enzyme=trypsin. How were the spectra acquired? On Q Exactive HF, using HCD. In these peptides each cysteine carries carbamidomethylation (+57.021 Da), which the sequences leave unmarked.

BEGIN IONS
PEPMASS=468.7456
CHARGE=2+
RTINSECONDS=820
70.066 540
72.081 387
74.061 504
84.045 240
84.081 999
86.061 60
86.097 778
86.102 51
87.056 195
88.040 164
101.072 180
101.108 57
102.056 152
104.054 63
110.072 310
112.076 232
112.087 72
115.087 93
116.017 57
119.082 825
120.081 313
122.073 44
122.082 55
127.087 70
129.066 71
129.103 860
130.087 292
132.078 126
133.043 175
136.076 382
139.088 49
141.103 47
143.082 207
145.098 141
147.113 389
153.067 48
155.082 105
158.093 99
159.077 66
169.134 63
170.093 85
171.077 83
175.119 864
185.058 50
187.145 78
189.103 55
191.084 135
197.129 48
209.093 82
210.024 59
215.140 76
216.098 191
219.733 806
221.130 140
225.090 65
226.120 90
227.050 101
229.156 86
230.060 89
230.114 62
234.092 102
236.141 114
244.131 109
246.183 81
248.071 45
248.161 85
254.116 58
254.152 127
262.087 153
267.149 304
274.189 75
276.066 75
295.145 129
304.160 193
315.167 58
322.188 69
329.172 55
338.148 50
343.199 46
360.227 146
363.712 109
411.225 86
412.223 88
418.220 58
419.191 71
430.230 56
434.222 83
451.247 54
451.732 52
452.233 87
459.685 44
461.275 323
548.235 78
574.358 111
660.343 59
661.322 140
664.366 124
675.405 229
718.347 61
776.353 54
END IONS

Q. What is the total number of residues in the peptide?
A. Length: 8 residues.

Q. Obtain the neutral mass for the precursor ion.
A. 935.477 Da. Working: subtract the proton mass 1.00728 from the m/z, then multiply by 2.

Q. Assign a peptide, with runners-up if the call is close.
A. TCTITNVK, 0.99

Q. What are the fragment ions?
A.
- 147.113: y1
- 246.183: y2
- 360.227: y3
- 461.275: y4
- 574.358: y5
- 675.405: y6
- 418.220: y7(2+)
- 262.087: b2
- 129.103: y1-H2O
- 130.087: y1-NH3
- 229.156: y2-NH3
- 343.199: y3-NH3
- 74.061: a1
- 234.092: a2
- 315.167: TNV internal
- 430.230: TITN internal
- 72.081: immonium V
- 84.081: immonium K-NH3
- 86.097: immonium L/I
- 87.056: immonium N
- 101.108: immonium K
- 133.043: immonium C(cam)

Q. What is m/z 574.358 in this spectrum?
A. m/z 574.358 represents y5, namely the last 5 residues (ITNVK), charge 1+.